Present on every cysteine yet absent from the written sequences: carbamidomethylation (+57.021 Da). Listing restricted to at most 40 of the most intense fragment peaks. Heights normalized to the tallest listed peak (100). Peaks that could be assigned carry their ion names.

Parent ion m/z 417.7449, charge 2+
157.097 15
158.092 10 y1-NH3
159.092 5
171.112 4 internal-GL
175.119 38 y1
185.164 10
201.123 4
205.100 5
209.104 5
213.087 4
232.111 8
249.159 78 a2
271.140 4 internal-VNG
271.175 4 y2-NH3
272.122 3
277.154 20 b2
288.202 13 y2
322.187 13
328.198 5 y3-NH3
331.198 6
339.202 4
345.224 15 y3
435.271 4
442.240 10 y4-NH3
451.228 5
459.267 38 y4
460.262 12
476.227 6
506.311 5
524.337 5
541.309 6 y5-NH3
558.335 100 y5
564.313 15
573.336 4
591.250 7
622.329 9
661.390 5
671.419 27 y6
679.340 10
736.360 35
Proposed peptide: YLVNGLR (99%)
PTMs: none
Matched intensity: 65%
Backbone bonds with an ion: 6 of 6
Protein: GTPase Der (der, Q5LR04)
Location: 439-445
Taxon: Ruegeria pomeroyi
Observed mass: 833.475 Da
Order not shown by the fragments: none

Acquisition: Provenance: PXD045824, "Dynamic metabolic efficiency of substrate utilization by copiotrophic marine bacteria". The study's record names Alteromonas macleodii and Ruegeria pomeroyi DSS-3. Recorded for this sample: strain: DSS-3; material: cells; medium: acetate. Digestion: trypsin. The instrument in this experiment was Orbitrap Fusion.